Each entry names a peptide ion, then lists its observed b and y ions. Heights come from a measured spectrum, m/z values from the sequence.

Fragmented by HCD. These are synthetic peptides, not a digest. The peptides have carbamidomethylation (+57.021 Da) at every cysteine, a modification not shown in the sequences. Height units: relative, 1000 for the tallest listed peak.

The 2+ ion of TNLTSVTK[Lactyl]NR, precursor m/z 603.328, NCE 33
* [877.474, 1000] y7
* [776.426, 947] y6
* [216.098, 878] b2
* [990.558, 434] y8
* [590.326, 403] y4
* [175.119, 260] y1
* [689.394, 260] y5
* [329.182, 172] b3
* [489.278, 81] y3
* [289.162, 76] y2
* [430.230, 48] b4

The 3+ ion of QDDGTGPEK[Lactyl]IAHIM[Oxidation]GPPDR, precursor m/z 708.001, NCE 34
* [175.119, 1000] y1
* [803.406, 627] y14^2
* [541.273, 489] y5
* [774.896, 485] y13^2
* [1009.488, 483] y9
* [938.451, 436] y8
* [244.093, 407] b2
* [661.848, 378] y11^2
* [688.308, 348] y6
* [469.729, 332] y8^2
* [484.251, 330] y4
* [801.392, 303] y7
* [1122.572, 284] y10
* [561.790, 203] y10^2
* [505.248, 194] y9^2
* [939.954, 129] y17^2
* [882.441, 118] y16^2
* [726.369, 108] y12^2
* [997.468, 63] y18^2
* [1322.688, 62] y11
* [416.141, 53] b4
* [401.200, 47] y7^2

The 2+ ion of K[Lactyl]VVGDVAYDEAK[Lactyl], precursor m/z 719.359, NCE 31
* [1138.526, 1000] y10
* [300.192, 904] b2
* [1039.458, 702] y9
* [697.304, 354] y5
* [399.260, 316] b3
* [419.214, 296] y3
* [768.341, 294] y6
* [867.409, 271] y7
* [534.241, 158] y4
* [982.436, 92] y8
* [1237.595, 89] y11
* [434.208, 49] y7^2
* [670.377, 33] b6
* [571.309, 21] b5

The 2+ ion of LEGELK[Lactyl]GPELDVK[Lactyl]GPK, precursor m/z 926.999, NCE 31
* [1111.599, 1000] y10
* [1054.578, 344] y9
* [243.134, 255] b2
* [1311.715, 222] y11
* [429.198, 209] b4
* [300.155, 168] b3
* [501.303, 159] y4
* [147.113, 143] y1
* [301.187, 132] y3
* [742.398, 116] b6
* [600.372, 115] y5
* [715.398, 79] y6
* [656.361, 76] y11^2
* [542.282, 70] b5
* [1424.800, 59] y12
* [556.303, 30] y10^2
* [828.483, 24] y7
* [799.420, 23] b7
* [712.903, 23] y12^2
* [957.525, 21] y8
* [1610.864, 19] y14
* [527.793, 7] y9^2
* [1138.599, 4] b10
* [1253.626, 2] b11
* [513.261, 2] b9^2
* [1553.842, 1] y13

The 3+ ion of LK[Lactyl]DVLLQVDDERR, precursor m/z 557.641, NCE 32
* [679.357, 1000] y11^2
* [779.415, 477] y12^2
* [621.844, 217] y10^2
* [314.207, 141] b2
* [572.309, 140] y9^2
* [175.119, 95] y1
* [515.767, 92] y8^2
* [429.234, 76] b3
* [331.220, 59] y2
* [230.635, 48] y3^2
* [575.290, 45] y4
* [460.263, 43] y3
* [321.197, 40] b5^2
* [288.148, 36] y4^2
* [166.114, 34] y2^2
* [670.851, 34] b11^2
* [641.387, 33] b5
* [395.196, 24] y6^2
* [528.303, 24] b4
* [459.225, 24] y7^2
* [690.317, 16] y5
* [789.385, 13] y6
* [345.662, 11] y5^2
* [1030.528, 10] y8
* [754.471, 5] b6
* [606.330, 4] b10^2
* [441.768, 4] b7^2
* [917.444, 2] y7
* [1340.694, 2] b11
* [981.598, 1] b8

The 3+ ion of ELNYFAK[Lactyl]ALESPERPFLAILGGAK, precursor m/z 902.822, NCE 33
* [1020.578, 1000] y19^2
* [1094.112, 959] y20^2
* [885.001, 793] y17^2
* [445.277, 732] y5
* [445.279, 732] y9^2
* [332.193, 664] y4
* [985.060, 627] y18^2
* [728.420, 617] y14^2
* [357.177, 616] b3
* [849.483, 499] y16^2
* [243.134, 355] b2
* [147.113, 352] y1
* [792.941, 326] y15^2
* [1368.800, 289] y13
* [275.171, 265] y3
* [218.150, 256] y2
* [1455.832, 242] y14
* [1175.644, 238] y21^2
* [684.904, 219] y13^2
* [1232.665, 218] y22^2
* [558.361, 186] y6
* [629.398, 144] y7